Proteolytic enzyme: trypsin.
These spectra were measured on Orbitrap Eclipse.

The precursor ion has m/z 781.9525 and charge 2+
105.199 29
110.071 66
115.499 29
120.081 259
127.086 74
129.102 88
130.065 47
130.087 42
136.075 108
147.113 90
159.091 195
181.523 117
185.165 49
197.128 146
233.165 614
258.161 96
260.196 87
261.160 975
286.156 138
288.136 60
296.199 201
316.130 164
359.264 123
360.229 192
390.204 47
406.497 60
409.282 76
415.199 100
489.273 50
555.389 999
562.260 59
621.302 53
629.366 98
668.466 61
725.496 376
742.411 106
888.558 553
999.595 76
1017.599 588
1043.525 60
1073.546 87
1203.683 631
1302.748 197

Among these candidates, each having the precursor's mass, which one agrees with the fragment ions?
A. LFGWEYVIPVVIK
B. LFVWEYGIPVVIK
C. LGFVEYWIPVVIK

B, LFVWEYGIPVVIK. Matched b and y ions per candidate: 7 for A, 12 for B and 6 for C.

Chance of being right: 99%
Identified fragments: 120.081 F immonium | 129.102 y1-H2O | 130.087 y1-NH3 | 136.075 Y immonium | 147.113 y1 | 159.091 W immonium | 197.128 internal-PV | 233.165 a2 | 258.161 internal-VW-CO | 260.196 y2 | 261.160 b2 | 286.156 internal-VW | 288.136 internal-WE-CO | 296.199 internal-PVV | 316.130 internal-WE | 359.264 y3 | 360.229 b3 | 409.282 internal-IPVV | 415.199 internal-VWE | 555.389 y5 | 668.466 y6 | 725.496 y7 | 888.558 y8 | 999.595 y9-H2O | 1017.599 y9 | 1203.683 y10 | 1302.748 y11